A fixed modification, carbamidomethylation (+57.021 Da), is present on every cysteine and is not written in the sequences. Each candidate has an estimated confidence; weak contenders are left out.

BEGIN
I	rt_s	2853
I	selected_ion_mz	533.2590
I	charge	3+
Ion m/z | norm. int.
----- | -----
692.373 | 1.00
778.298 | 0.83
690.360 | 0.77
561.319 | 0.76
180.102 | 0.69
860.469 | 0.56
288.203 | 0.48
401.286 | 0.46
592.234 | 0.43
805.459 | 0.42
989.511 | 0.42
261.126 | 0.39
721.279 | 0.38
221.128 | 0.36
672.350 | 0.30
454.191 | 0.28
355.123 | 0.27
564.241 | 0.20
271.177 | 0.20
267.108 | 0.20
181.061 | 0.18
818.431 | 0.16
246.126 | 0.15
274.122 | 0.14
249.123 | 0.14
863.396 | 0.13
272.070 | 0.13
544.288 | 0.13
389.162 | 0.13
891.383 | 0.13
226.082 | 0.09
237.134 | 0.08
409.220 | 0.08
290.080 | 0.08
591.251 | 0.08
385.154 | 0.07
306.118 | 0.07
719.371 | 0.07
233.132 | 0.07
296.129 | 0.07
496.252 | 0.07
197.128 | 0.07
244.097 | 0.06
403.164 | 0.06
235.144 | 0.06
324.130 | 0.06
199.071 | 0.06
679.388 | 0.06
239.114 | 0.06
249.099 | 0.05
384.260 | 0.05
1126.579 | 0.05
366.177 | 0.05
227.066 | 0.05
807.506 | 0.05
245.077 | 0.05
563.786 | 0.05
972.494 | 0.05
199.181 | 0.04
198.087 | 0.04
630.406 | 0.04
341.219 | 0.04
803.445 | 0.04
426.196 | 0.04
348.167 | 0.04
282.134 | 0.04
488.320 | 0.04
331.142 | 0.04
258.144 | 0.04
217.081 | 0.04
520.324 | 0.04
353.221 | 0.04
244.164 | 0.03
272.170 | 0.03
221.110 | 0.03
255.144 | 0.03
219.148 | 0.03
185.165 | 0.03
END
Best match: QDEVHEGIECLIR, firm
Modified residues: only the fixed ones
Molecular formula: C66H108N20O24S
Calculated monoisotopic mass: 1596.7566 Da
Backbone bonds with an ion: 10 of 12
Protein's organism: Leishmania mexicana
Order not fixed by the main ion series: Q1-D2, I12-R13
Annotated peaks:
internal-DE-CO	217.081
b_2-H2O	226.082
b_2-NH3	227.066
internal-VH	237.134
internal-HE-CO	239.114
b_2	244.097
internal-DE	245.077
internal-CL-CO	246.126
internal-HE-H2O	249.099
internal-HE	267.108
y_2-NH3	271.177
internal-EC-H2O	272.070
internal-CL	274.122
y_2	288.203
internal-EC	290.080
b_5-H2O++	296.129
internal-HEG-H2O	306.118
internal-HEG	324.130
internal-EVH-H2O	348.167
b_3-H2O	355.123
internal-EVH	366.177
y_3-NH3	384.260
internal-IEC-H2O	385.154
b_7-H2O++	389.162
y_3	401.286
internal-IEC	403.164
y_10+++	409.220
b_4-H2O	454.191
y_4-NH3	544.288
y_4	561.319
y_9++	563.786
b_5-H2O	591.251
b_5-NH3	592.234
y_5-H2O	672.350
y_5	690.360
b_6-NH3	721.279
b_7-NH3	778.298
y_6	803.445
y_7	860.469
b_8-NH3	891.383
y_8-NH3	972.494
y_8	989.511
y_9	1126.579

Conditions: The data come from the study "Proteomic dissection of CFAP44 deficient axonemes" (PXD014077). The analysed material came from Leishmania mexicana MHOM/GT/2001/U1103. The sample: strain: MHOM/GT/2001/U1103 Cas9 T7; material: flagellar skeletons (axonemes) of promastigotes; genotype: parental (Cas9 T7); extract: detergent- and salt-insoluble flagellar skeleton fraction. Protein cleavage by trypsin. Mass spectrometer: Q Exactive. Fragmentation method: HCD.